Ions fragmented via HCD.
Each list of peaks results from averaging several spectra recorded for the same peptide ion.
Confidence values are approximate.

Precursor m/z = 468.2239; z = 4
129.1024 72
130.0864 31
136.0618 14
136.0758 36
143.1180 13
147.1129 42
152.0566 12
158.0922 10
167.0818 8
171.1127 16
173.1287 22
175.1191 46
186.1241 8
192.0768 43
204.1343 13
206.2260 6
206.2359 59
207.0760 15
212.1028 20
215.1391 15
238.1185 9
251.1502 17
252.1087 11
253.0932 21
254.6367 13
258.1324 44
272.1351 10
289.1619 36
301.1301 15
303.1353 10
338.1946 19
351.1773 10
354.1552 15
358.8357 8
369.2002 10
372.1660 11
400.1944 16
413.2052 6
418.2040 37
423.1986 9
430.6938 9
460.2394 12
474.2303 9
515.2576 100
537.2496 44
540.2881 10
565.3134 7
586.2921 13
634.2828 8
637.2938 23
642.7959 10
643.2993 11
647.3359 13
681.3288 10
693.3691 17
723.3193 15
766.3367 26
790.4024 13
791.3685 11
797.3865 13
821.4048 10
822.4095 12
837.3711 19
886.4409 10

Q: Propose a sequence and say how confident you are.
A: VNHHYGLHDPNAPENR
Conf.: 99%

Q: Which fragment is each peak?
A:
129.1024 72 unassigned
130.0864 31 unassigned
136.0618 14 unassigned
136.0758 36 Y immonium
143.1180 13 unassigned
147.1129 42 unassigned
152.0566 12 unassigned
158.0922 10 y1-NH3
167.0818 8 unassigned
171.1127 16 unassigned
173.1287 22 unassigned
175.1191 46 y1
186.1241 8 a2
192.0768 43 unassigned
204.1343 13 unassigned
206.2260 6 unassigned
206.2359 59 unassigned
207.0760 15 unassigned
212.1028 20 unassigned
215.1391 15 unassigned
238.1185 9 unassigned
251.1502 17 unassigned
252.1087 11 unassigned
253.0932 21 unassigned
254.6367 13 unassigned
258.1324 44 y4(2+)
272.1351 10 y2-NH3
289.1619 36 y2
301.1301 15 unassigned
303.1353 10 unassigned
338.1946 19 unassigned
351.1773 10 b3
354.1552 15 unassigned
358.8357 8 unassigned
369.2002 10 unassigned
372.1660 11 unassigned
400.1944 16 y3-H2O
413.2052 6 unassigned
418.2040 37 y3
423.1986 9 internal GLHD
430.6938 9 unassigned
460.2394 12 unassigned
474.2303 9 unassigned
515.2576 100 y4
537.2496 44 b9(2+)
540.2881 10 unassigned
565.3134 7 unassigned
586.2921 13 y5
634.2828 8 unassigned
637.2938 23 unassigned
642.7959 10 b11(2+)
643.2993 11 b11(2+) iso1
647.3359 13 unassigned
681.3288 10 unassigned
693.3691 17 unassigned
723.3193 15 unassigned
766.3367 26 unassigned
790.4024 13 unassigned
791.3685 11 b14(2+)
797.3865 13 y7
821.4048 10 b7
822.4095 12 unassigned
837.3711 19 unassigned
886.4409 10 unassigned